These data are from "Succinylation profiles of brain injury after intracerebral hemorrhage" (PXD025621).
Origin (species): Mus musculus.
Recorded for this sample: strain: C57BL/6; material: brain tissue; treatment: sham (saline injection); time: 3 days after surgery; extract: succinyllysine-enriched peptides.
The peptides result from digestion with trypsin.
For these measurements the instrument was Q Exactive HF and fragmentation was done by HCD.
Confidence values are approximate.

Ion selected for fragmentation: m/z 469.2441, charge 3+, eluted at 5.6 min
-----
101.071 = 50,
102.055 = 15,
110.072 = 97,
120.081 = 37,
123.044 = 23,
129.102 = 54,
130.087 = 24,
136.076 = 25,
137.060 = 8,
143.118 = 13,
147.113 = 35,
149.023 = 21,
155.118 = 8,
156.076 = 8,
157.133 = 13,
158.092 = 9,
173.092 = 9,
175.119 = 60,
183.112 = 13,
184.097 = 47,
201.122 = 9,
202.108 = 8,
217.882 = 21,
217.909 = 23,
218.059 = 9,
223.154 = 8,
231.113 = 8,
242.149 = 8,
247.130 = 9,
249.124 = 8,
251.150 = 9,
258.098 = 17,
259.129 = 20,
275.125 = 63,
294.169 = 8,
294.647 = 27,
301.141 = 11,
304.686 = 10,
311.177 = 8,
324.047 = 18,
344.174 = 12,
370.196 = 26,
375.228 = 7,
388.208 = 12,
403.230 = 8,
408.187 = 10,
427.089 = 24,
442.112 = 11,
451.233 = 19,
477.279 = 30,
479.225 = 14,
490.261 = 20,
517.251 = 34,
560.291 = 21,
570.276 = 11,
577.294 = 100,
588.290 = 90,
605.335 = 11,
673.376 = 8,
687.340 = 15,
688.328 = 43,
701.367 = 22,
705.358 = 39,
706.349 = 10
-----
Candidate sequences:
  HHLEALQSSK[Succinyl]R | near certain
Mods: succinylation on K10; Matched intensity: 58%; Observed mass: 1404.710 Da
Annotation: y1 175.12, y2 403.23, y3 490.26, y4 577.29, y5 705.36, b2 275.13, b3 388.21, b4 517.25, b4++ 259.13, b5 588.29, b5++ 294.65, b6 701.37, y1-NH3 158.09, y5-H2O 687.34, y5-NH3 688.33, y5-H2O++ 344.17, b3-H2O 370.20, b5-H2O 570.28, a2 247.13, a5 560.29, a6 673.38, HL-CO internal 223.15, LQ internal 242.15, HL internal 251.15, HLEA internal 451.23, imm Q 101.07, imm E 102.06, imm H 110.07